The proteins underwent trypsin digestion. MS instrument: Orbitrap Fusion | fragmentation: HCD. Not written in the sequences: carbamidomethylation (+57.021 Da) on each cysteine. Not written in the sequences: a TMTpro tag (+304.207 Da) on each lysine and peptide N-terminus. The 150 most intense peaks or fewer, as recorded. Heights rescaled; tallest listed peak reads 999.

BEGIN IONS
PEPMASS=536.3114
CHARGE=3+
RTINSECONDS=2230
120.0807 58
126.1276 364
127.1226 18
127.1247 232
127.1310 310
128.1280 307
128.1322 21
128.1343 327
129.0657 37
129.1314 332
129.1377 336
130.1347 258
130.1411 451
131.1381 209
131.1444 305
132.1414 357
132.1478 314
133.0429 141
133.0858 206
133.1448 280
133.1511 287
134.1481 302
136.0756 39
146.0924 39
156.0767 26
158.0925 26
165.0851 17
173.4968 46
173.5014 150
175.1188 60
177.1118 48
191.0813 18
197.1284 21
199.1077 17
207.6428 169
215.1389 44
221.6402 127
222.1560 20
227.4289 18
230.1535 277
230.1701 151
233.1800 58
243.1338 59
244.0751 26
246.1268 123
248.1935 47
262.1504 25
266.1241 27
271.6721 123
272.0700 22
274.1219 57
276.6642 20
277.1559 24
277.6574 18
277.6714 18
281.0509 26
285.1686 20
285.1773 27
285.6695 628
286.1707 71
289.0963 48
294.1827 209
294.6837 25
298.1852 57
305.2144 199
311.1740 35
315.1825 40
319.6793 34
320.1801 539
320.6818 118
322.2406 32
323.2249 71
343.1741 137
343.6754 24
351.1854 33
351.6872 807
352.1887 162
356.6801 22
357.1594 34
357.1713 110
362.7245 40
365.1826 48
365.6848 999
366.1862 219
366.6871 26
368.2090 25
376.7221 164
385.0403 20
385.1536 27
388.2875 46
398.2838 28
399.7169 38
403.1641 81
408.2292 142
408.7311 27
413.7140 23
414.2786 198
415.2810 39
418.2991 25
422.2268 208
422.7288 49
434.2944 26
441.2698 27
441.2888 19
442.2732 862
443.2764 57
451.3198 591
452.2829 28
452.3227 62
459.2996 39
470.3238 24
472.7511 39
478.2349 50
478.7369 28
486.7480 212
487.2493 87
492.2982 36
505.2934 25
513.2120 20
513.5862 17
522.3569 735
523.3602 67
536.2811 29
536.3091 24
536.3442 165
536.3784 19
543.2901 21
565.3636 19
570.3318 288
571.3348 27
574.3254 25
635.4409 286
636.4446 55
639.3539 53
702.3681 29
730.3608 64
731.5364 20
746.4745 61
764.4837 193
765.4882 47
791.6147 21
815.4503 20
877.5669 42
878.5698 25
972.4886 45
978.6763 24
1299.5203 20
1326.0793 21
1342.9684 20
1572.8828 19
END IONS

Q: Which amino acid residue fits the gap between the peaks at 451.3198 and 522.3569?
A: Here the gap is 71.0371, a match for alanine (A) with its residue mass of 71.0371.

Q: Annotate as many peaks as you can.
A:
ion	m/z
y(1) +K	451.3198
y(2) +A	522.3569
y(3) +L	635.4409
y(4) +E	764.4837
y(5) +L	877.5669
b(1) +H	442.2732
b(1)++	221.6402
b(2) +Q	570.3318
b(2)++	285.6695
b(3) +C	730.3608
b(3)++	365.6848
b(4)++ +L	422.2268
b(5) +E	972.4886
b(5)++	486.7480
b(6)++ +L	543.2901
y(1)-NH3	434.2944
y(4)-H2O	746.4745
y(7)-H2O++	574.3254
b(2)-H2O++	276.6642
b(2)-NH3++	277.1559
b(3)-H2O++	356.6801
b(3)-NH3++	357.1713
b(4)-NH3++	413.7140
b(5)-NH3++	478.2349
a(1)	414.2786
a(3)	702.3681
p+++	536.3091
internal LE-CO	215.1389
internal LE	243.1338
internal CL-CO	246.1268
internal CL	274.1219
internal QC	289.0963
internal CLE-H2O	385.1536
internal CLE	403.1641
immonium C(cam)	133.0429
tag ion	305.2144
reporter	126.1276
reporter	127.1226
reporter	127.1247
reporter	127.1310
reporter	128.1280
reporter	128.1322
reporter	128.1343
reporter	129.1314
reporter	129.1377
reporter	130.1347
reporter	130.1411
reporter	131.1381
reporter	131.1444
reporter	132.1414
reporter	132.1478
reporter	133.1448
reporter	133.1511
reporter	134.1481
b(2)-NH3++ M+1	277.6574
b(2)++ M+1	286.1707
b(3)++ M+1	366.1862
b(3)++ M+2	366.6871
a(1) M+1	415.2810
b(4)++ M+1	422.7288
b(1) M+1	443.2764
y(1) M+1	452.3227
b(5)-NH3++ M+1	478.7369
b(5)++ M+1	487.2493
y(2) M+1	523.3602
b(2) M+1	571.3348
y(3) M+1	636.4446
y(4) M+1	765.4882
y(5) M+1	878.5698

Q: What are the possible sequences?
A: HQCLELAK
Reliability: very high, 99%
Next best: none found